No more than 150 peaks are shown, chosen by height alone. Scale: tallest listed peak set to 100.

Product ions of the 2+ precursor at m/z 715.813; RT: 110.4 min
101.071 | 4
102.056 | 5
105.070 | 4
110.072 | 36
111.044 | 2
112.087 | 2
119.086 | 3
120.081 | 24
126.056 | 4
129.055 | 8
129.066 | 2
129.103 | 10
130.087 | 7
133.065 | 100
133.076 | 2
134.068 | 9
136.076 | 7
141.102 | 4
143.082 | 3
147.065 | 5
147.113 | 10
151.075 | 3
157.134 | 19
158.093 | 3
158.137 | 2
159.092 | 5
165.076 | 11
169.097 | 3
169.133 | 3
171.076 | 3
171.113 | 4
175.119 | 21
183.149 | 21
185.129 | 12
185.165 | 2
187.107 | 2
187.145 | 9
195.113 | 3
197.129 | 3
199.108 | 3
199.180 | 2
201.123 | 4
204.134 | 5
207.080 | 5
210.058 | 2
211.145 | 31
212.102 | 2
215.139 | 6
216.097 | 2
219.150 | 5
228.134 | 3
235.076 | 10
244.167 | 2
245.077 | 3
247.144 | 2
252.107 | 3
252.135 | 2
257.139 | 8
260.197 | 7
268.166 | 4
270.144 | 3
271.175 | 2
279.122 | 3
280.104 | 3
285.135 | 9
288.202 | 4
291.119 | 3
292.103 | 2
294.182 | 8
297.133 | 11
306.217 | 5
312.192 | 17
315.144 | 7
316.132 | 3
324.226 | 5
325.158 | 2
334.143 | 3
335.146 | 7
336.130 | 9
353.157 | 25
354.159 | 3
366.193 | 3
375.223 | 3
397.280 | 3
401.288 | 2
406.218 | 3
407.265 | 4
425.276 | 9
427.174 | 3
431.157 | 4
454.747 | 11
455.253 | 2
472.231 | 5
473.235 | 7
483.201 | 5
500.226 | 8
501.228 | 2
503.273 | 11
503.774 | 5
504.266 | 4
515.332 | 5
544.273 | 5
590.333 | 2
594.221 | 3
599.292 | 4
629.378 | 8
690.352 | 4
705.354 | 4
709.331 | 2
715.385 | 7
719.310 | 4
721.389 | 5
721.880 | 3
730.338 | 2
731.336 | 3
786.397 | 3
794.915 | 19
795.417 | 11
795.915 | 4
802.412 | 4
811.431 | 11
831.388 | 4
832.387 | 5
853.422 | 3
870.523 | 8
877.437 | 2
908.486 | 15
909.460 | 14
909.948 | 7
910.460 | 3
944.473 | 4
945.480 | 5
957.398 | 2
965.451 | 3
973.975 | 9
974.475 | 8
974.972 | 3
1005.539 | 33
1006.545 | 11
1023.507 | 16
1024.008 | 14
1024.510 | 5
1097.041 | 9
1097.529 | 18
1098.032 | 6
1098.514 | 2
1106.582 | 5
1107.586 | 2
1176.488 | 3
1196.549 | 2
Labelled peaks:
- y1-H2O+, 129.103
- y1+, 147.113
- b2+, 235.076
- immonium Y, 136.076
- y1-NH3+, 130.087
- y2+, 260.197
- a2+, 207.080
- immonium E, 102.056
- immonium W, 159.092
- y5+, 690.352
- y4+, 504.266
- b4-H2O+, 431.157
- y3+, 375.223
- b3+, 334.143
- b3-H2O+, 316.132
- b2-CH4SO+, 171.076
- b3-CH4SO+, 270.144
- y9+, 1196.549
Ranked matches:
* M(+15.99)SVDEYWEDIK (confidence 0.90)
Chemical formula: C63H91N13O23S; Bonds covered: 7 of 10; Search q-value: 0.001; Precursor neutral mass: 1429.611 Da; Order not fixed by the main ion series: M1-S2, D4-Y6

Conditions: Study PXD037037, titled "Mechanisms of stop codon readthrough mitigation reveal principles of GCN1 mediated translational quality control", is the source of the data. Species listed for the study: Caenorhabditis elegans and Homo sapiens. Enzyme used for proteolysis: trypsin. For these measurements the instrument was Q Exactive HF and fragmentation was done by HCD.